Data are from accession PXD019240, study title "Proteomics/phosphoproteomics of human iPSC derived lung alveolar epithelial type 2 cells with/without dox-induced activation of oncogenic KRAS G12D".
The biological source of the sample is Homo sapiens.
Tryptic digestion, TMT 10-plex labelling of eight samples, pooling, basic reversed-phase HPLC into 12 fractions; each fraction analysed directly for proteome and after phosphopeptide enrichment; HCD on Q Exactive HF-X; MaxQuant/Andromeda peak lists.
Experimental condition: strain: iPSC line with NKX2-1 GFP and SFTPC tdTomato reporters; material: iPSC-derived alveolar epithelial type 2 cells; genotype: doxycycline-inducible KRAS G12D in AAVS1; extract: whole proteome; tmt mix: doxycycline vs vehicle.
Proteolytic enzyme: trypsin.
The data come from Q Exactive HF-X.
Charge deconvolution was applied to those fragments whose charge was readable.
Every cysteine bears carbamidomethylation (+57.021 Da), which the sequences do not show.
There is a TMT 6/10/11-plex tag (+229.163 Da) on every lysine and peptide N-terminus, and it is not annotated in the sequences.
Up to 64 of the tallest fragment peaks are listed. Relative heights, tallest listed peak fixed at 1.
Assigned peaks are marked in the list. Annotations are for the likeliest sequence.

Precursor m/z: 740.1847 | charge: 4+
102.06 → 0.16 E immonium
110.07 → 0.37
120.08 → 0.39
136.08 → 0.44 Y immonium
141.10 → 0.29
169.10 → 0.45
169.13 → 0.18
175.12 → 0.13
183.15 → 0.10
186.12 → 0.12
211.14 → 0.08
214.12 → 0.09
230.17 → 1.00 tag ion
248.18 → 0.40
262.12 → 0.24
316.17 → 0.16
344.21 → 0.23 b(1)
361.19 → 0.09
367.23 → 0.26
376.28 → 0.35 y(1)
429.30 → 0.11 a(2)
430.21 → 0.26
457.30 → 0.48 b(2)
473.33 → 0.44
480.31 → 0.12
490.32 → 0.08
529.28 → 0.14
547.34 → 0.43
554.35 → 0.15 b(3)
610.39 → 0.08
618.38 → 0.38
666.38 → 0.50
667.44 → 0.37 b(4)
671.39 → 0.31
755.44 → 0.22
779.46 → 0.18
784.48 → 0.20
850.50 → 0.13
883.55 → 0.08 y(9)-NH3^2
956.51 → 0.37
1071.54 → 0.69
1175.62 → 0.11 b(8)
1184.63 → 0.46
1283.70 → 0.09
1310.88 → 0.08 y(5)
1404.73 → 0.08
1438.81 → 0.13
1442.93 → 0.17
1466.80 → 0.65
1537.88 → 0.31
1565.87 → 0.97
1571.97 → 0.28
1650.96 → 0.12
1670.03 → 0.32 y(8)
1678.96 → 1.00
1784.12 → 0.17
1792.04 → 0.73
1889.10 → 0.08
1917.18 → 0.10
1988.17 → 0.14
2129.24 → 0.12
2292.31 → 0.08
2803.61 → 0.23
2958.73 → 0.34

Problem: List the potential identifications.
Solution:
1. NLPIYSEEIVEMYKGKK 0.99

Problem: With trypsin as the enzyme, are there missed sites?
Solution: Uncut after K14 and K16; total 2.

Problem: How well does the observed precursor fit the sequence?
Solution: The calculated value is m/z 740.1852, and the resulting error is -0.7 ppm.

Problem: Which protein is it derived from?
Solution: Myosin-9 (MYH9, P35579), residues 126 to 142.

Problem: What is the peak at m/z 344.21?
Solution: The signal at m/z 344.21 corresponds to b(1), namely the first residue (N), charge 1+.